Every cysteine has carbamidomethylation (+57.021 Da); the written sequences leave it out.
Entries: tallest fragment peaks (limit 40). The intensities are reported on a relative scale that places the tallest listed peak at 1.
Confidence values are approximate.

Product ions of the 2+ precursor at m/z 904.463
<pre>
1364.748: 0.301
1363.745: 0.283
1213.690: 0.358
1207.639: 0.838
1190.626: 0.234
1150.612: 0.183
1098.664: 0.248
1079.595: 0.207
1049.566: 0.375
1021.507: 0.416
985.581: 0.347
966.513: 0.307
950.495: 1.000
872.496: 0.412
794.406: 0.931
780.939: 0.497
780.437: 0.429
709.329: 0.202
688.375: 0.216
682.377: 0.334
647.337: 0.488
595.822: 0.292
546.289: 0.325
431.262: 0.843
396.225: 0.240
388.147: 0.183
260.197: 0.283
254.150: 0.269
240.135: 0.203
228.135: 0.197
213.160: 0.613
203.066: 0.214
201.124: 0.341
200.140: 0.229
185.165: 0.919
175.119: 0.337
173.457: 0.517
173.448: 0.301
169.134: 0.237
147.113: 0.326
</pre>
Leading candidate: VLSDGQGTVGVFTDGNLK with an M+1 precursor, favoured, 80% or VLSDGQ(+0.98)GTVGVFTDGNLK, outside chance, 5%
The extra dalton could be deamidation or an isotope peak.
From protein: Outer membrane autotransporter barrel domain protein (HMPREF0397_1639, D5REK4)
Position in protein: 1523-1540
Identified fragments, assuming the first:
950.495 → y9
794.406 → y7
185.165 → a2
431.262 → y4
1207.639 → y12
213.160 → b2
647.337 → y6
1049.566 → y10
201.124 → LS internal
147.113 → y1
546.289 → y5
260.197 → y2
200.140 → NL-CO internal
203.066 → SD internal
228.135 → NL internal
388.147 → SDGQ internal
1150.612 → y11

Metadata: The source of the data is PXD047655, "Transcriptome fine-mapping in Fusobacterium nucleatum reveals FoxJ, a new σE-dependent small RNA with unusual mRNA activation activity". Sample: Fusobacterium nucleatum subsp. nucleatum ATCC 23726. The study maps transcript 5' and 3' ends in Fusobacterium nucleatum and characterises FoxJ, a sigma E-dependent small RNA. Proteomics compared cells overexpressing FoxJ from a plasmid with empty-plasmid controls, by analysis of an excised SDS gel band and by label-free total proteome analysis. Recorded for this sample: strain: ATCC 23726; material: cells; genome: NZ_CP028109.1. Enzyme used for proteolysis: trypsin. Data were collected with HCD fragmentation on Orbitrap Fusion.